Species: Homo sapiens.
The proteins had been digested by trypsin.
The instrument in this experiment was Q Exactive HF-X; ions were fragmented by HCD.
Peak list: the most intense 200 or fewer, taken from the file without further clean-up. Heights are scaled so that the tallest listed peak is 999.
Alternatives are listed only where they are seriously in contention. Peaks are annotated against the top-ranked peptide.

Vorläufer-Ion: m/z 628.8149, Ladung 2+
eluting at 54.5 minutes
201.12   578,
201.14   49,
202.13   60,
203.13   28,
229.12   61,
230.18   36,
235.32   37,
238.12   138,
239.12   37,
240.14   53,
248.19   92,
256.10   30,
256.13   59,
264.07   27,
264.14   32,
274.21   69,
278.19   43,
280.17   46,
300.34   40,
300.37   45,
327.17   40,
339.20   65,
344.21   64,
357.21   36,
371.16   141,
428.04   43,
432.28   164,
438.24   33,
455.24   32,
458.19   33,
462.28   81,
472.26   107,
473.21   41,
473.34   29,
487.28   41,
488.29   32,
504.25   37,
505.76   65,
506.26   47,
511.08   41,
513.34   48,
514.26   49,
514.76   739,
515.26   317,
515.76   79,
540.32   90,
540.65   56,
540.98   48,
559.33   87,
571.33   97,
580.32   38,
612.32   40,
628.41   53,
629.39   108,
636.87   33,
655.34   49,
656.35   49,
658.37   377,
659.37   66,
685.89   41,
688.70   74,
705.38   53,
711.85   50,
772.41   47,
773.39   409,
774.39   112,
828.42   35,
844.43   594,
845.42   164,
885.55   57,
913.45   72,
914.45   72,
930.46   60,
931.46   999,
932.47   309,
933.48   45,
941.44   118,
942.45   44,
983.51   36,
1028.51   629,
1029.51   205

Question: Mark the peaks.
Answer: y2 344.21; y3 472.26; y4 571.33; y5 658.37; y6 773.39; y7 844.43; y8 931.46; y9 1028.51; y9^2 514.76; b2 229.12; y2-17 327.17; y3-17 455.24; y8-18 913.45; y9-18^2 505.76; a2 201.12; int PSA-18 238.12; int PSA 256.13; int PSAD 371.16; int PSADS 458.19; a2+i 202.13; int PSA-18+i 239.12; y9-18^2+i 506.26; y9^2+i 515.26; y9^2+2i 515.76; y5+i 659.37; y6+i 774.39; y8+i 932.47; y9+i 1029.51

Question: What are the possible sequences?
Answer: DLPSADSVQYR[Label:13C(6)]
P(correct): 99%

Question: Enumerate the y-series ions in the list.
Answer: y2, y3, y4, y5, y6, y7, y8 and y9.

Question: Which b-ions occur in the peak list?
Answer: b2.

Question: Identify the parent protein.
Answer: Nuclear pore complex protein Nup205 (NUP205, Q92621), residues 572 to 582.

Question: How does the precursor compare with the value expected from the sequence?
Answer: Expected m/z 628.8143; deviation +1.0 ppm.